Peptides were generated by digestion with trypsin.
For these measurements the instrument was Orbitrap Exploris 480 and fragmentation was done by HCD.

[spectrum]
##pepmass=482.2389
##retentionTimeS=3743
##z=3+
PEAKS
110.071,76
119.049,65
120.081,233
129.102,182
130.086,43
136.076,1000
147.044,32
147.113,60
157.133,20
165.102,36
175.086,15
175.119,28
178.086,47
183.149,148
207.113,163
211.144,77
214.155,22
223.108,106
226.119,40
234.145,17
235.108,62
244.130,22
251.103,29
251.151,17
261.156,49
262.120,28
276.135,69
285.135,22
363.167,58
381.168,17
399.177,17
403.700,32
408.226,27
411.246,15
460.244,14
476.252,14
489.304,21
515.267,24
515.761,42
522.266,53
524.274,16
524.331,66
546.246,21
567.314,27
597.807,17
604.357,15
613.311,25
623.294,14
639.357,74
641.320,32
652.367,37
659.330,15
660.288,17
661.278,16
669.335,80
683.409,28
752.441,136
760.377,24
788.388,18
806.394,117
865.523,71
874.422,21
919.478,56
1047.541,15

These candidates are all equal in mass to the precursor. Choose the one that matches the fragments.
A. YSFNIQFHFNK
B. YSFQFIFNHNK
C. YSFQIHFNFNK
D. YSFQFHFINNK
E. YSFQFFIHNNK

C, peptide YSFQIHFNFNK. Series b and y, matched ions: 8 for A, 10 for B, 14 for C, 9 for D and 9 for E.

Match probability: 99%
Explained peaks: 110.071 (H immonium); 120.081 (F immonium); 129.102 (y1-H2O); 130.086 (y1-NH3); 136.076 (Y immonium); 147.113 (y1); 207.113 (SF-CO internal); 223.108 (a2); 235.108 (SF internal); 244.130 (y2-NH3); 251.103 (b2); 251.151 (IH internal); 261.156 (y2); 262.120 (FN internal); 276.135 (FQ internal); 285.135 (HF internal); 363.167 (SFQ internal); 399.177 (HFN internal); 403.700 (y6^2+); 408.226 (y3); 460.244 (y7^2+); 476.252 (SFQI internal); 515.761 (y8-NH3^2+); 522.266 (y4); 524.274 (y8^2+); 546.246 (HFNF internal); 597.807 (y9^2+); 641.320 (y10^2+); 669.335 (y5); 806.394 (y6); 919.478 (y7); 1047.541 (y8)